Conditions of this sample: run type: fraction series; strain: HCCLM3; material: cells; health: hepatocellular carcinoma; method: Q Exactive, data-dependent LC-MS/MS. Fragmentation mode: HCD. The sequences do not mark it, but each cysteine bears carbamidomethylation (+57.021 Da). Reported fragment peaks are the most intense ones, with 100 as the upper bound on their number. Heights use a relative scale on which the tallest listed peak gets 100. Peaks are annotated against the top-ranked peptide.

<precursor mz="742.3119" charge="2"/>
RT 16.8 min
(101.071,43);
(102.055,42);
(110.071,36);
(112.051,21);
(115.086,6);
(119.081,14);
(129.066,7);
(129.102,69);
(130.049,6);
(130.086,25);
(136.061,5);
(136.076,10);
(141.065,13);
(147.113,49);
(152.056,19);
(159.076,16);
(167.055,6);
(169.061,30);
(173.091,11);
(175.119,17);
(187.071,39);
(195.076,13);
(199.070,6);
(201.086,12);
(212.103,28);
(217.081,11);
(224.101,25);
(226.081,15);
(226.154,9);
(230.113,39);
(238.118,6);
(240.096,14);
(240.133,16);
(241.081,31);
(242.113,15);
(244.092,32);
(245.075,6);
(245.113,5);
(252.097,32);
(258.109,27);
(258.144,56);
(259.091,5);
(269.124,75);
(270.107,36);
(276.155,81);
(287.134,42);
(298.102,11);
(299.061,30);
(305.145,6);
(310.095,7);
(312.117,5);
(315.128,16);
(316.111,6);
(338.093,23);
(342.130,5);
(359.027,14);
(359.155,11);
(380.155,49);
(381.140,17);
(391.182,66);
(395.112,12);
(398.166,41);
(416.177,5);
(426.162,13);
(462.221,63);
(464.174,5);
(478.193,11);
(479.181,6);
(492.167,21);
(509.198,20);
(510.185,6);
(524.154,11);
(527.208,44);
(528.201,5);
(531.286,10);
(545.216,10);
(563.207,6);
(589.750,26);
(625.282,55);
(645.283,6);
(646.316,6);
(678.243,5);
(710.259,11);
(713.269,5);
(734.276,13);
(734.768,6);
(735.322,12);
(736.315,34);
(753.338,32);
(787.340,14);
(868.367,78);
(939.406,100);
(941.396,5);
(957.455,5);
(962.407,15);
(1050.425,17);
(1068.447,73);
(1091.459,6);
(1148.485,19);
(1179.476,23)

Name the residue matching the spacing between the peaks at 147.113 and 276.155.
Difference 129.042, in line with glutamate (E) (residue mass 129.043).

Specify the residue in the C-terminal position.
K, lysine.

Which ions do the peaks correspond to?
ion	m/z
imm. Q	101.07
a1	102.06
y1-H2O	129.10
y1-NH3	130.09
imm. Y	136.08
y1	147.11
a2	159.08
b2-H2O	169.06
internal EA-CO	173.09
b2	187.07
internal EA	201.09
internal TQ-H2O	212.10
internal DE-CO	217.08
internal TQ	230.11
internal QE-H2O	240.10
internal DQ	244.09
internal DE	245.08
internal QE	258.11
y2-H2O	258.14
internal GTQ-H2O	269.12
b3-H2O	270.11
y2	276.16
internal GTQ	287.13
internal EAD-H2O	298.10
internal ADQ	315.13
internal EAD	316.11
internal TQE	359.16
y3	391.18
b4-H2O	398.17
b4	416.18
y4	462.22
internal ADQY	478.19
b5-H2O	527.21
b5	545.22
y10-H2O²⁺	589.75
y5	625.28
b7-H2O	713.27
y6-NH3	736.32
y6	753.34
y7	868.37
y8	939.41
y9	1068.45
y10-NH3	1179.48

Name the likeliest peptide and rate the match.
EGTQEADQYADEK
Assignment confidence: high, 99%

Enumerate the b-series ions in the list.
b2, b4 and b5.